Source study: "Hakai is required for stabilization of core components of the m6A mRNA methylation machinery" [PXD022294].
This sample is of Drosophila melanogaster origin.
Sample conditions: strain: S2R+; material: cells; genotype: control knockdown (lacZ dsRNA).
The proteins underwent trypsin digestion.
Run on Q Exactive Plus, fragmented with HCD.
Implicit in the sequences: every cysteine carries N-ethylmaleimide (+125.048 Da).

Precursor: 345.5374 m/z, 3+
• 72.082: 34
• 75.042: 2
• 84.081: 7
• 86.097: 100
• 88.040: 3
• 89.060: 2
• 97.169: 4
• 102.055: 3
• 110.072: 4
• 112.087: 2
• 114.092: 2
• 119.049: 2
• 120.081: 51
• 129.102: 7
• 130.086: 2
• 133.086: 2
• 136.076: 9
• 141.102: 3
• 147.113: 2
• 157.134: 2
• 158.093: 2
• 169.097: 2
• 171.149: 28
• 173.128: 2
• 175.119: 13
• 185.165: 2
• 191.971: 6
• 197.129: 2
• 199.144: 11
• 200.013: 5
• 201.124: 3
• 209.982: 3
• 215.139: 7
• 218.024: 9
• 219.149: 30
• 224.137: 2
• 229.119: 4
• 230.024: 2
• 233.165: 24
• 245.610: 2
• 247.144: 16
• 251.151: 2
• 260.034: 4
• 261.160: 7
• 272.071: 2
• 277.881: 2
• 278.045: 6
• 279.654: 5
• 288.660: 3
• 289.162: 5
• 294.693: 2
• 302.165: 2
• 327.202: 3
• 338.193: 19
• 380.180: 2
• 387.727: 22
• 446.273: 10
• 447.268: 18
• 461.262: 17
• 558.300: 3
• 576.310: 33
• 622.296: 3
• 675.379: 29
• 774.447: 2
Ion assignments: y1 = 175.119 | y4 = 447.268 | y4++ = 224.137 | y5 = 576.310 | y5++ = 288.660 | y6 = 675.379 | y6++ = 338.193 | y7 = 774.447 | y7++ = 387.727 | y8++ = 461.262 | b2 = 261.160 | y1-NH3 = 158.093 | y5-H2O = 558.300 | y5-H2O++ = 279.654 | a2 = 233.165 | internal VV-CO = 171.149 | internal VV = 199.144 | internal VE-CO = 201.124 | internal FV-CO = 219.149 | internal VE = 229.119 | internal FV = 247.144 | imm V = 72.082 | imm K-NH3 = 84.081 | imm L/I = 86.097 | imm E = 102.055 | imm R-NH3 = 112.087 | imm F = 120.081
Possible sequences:
1. LFVVEGSKR: almost certain, 99%
PTMs: none | Chemical formula: C47H79N13O13 | Calculated mass: 1033.5920 Da | Precursor mass error: -1.6 ppm | Explained intensity: 80% | Bonds covered: 6 of 8 | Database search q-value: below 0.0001 | Protein: CAAX prenyl protease (ste24a, Q7K172) | Residues: 243-251 | Order not shown by the fragments: G6-K8